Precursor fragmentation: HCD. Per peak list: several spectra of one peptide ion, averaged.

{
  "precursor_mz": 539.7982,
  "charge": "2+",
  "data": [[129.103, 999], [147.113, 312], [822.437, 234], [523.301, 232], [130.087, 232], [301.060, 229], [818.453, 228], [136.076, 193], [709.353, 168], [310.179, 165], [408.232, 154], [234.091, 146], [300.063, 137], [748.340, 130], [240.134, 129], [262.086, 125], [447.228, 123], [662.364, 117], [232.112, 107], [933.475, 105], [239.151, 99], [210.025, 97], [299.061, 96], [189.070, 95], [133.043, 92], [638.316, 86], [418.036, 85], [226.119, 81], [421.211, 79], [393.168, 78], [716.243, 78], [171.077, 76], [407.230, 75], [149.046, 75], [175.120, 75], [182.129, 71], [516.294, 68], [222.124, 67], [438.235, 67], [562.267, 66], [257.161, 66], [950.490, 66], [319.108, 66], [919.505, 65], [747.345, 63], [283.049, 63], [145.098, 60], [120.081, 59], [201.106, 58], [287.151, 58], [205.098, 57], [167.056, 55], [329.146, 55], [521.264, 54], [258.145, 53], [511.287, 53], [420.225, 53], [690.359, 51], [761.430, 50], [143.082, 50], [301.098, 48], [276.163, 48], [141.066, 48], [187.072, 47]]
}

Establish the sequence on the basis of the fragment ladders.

The precursor has m/z 539.7982 and charge 2+, which gives a neutral mass of 1077.582 Da.

y series, read from the C-terminus, starting from water plus a proton (19.018):
y1 147.113: +128.095 = K
y2 310.179: +163.066 = Y
y3 438.235: +128.056 = Q
y5 638.316: +200.081 = a gap that may be A + E, or C + P (this step gives no order)
y6 709.353: +71.037 = A
y7 822.437: +113.084 = L/I
y8 950.490: +128.053 = Q
From the end of the y ladder to the whole peptide (MH+): 128.10 = K

These steps get as far as KQLA[200.081]QYK, leaving the gaps open. I and L are not distinguished.

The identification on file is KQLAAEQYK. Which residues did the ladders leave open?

Gap 200.081 -> AE (200.080)
Calculated mass 1077.582 Da; observed 1077.582 Da.

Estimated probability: 99%
Peak labels: [(129.103, "y1-H2O"), (130.087, "y1-NH3"), (136.076, "Y immonium"), (147.113, "y1"), (239.151, "b2-H2O"), (240.134, "b2-NH3"), (257.161, "b2"), (310.179, "y2"), (329.146, "int. AEQ"), (420.225, "y3-H2O"), (421.211, "y3-NH3"), (438.235, "y3"), (638.316, "y5"), (709.353, "y6"), (822.437, "y7"), (933.475, "y8-NH3"), (950.490, "y8")]